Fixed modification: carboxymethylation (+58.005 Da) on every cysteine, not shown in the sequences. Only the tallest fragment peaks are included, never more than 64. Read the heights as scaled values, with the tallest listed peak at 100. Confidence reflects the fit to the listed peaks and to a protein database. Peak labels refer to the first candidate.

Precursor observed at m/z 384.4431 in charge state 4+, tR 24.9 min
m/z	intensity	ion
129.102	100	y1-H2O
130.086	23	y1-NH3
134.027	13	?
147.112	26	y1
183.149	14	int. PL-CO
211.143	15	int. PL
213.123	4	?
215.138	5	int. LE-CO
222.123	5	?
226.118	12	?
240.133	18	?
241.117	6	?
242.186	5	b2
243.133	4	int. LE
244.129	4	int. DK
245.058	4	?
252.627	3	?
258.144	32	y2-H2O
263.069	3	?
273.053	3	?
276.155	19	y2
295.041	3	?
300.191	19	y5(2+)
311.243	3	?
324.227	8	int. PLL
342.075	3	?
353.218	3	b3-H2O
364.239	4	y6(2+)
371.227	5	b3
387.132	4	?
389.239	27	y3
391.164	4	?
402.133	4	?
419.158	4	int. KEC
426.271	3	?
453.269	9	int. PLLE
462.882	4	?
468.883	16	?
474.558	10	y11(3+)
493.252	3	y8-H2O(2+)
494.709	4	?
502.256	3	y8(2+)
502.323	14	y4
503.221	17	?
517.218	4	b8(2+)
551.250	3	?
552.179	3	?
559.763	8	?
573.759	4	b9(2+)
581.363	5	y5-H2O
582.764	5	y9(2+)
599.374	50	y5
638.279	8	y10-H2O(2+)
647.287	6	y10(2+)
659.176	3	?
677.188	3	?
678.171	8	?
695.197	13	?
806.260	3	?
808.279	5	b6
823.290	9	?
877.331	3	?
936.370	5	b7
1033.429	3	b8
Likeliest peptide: LKECCDKPLLEK, 99%
Molecular formula: C65H111N15O23S2
Precursor mass error: +0.9 ppm
Backbone bonds with an ion: 10 of 11

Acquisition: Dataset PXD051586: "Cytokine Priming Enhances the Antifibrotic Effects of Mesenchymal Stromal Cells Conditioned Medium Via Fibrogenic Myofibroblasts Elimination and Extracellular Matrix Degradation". Sampled organism(s): Homo sapiens. Experimental condition: strain: adipose-derived mesenchymal stromal cells; material: conditioned medium; treatment: none (resting); extract: proteins retained on 3 kDa filter. Protein cleavage by trypsin. Source instrument: Orbitrap Fusion.